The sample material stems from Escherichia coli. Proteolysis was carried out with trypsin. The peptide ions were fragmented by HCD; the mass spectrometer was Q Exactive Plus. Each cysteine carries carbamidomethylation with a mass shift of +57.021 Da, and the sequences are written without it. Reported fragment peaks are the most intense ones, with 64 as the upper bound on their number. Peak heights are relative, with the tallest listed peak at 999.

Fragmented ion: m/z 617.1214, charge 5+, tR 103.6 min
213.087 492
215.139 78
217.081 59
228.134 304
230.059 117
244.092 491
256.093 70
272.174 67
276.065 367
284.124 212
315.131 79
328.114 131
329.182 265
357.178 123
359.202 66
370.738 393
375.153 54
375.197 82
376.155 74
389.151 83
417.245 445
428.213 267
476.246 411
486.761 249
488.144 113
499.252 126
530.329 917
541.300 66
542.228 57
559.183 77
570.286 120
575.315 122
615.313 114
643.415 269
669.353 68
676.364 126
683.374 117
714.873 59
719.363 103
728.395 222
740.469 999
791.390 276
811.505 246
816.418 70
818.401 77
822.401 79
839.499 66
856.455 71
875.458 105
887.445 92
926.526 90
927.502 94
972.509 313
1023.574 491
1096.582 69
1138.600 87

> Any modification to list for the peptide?
The answer is no.

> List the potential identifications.
AGDIAAAIGLKDVTTGDTLCDPDAPIILER
Probability: 99%
Close rivals: none in contention

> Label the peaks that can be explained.
y6 740.469; y4 530.329; int. DP 213.087; b3 244.092; y9 1023.574; y3 417.245; y6 2+ 370.738; int. CD 276.065; b20 2+ 972.509; y5 643.415; b5 428.213; a4 329.182; y7 811.505; int. PDA 284.124; int. DPD 328.114; b6 499.252; b4 357.178; b7 570.286; b8 683.374; int. CDPD 488.144; y8 926.526; y10 1138.600; int. LCD 389.151; int. TL 215.139; b12 1096.582; int. DT 217.081; int. TTGD 375.153

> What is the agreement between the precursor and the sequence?
Compared with the calculated m/z (617.1213), the error amounts to +0.2 ppm.

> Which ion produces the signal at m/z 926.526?
mz=926.526; ion=y8; description=the last 8 residues (DAPIILER), charge 1+

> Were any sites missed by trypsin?
missed=1; after K11.